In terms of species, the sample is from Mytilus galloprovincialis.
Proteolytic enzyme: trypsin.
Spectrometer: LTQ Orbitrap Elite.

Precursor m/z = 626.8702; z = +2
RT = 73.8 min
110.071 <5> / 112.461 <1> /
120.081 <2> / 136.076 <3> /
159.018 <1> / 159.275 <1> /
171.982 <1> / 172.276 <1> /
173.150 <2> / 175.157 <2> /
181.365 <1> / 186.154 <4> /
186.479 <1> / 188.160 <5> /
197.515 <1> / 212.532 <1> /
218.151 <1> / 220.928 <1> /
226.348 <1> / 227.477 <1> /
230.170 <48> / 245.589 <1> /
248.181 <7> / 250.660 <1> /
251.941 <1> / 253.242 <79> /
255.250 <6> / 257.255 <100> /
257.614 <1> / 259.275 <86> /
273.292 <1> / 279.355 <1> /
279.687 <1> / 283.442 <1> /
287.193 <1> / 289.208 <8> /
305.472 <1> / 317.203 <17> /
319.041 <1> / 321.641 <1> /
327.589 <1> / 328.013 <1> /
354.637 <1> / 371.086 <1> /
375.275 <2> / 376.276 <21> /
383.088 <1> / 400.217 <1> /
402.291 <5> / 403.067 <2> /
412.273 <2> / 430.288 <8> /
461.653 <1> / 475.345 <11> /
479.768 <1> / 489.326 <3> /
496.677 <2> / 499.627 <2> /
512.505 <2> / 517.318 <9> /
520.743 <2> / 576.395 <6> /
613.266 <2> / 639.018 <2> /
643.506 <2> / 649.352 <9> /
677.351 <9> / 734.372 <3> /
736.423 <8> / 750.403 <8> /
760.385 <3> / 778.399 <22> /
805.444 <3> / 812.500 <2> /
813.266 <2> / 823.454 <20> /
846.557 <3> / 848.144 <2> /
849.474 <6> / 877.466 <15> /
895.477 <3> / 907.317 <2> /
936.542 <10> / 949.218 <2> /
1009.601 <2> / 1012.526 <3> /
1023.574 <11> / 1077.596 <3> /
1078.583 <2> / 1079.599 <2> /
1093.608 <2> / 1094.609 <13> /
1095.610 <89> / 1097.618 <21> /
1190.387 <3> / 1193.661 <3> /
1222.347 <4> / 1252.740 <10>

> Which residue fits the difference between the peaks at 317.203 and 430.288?
The observed gap, 113.085, agrees with the residue mass of leucine or isoleucine (L/I), 113.084.

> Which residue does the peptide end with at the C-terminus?
Lysine (K)

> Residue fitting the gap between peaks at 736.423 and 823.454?
Between the peaks lies a gap of 87.031, matching serine (S), for which the residue mass is 87.032.

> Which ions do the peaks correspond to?
whole tag 230.17
a1 289.21
b1 317.20
y1 376.28
a2 402.29
b2-18 412.27
b2 430.29
y2 475.35
a3 489.33
b3 517.32
y3 576.40
a4 649.35
b4 677.35
y4 736.42
a5 750.40
b5-18 760.39
b5 778.40
y5-18 805.44
y5 823.45
a6 849.47
b6 877.47
y6 936.54
p 1252.74

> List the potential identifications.
(tmt)-SLSC(cam)TVK(tmt) (confidence 0.99)

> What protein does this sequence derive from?
Suppressor of G2 allele of SKP1 (MGAL_10B030824, A0A8B6CGZ7), residues 215 to 221.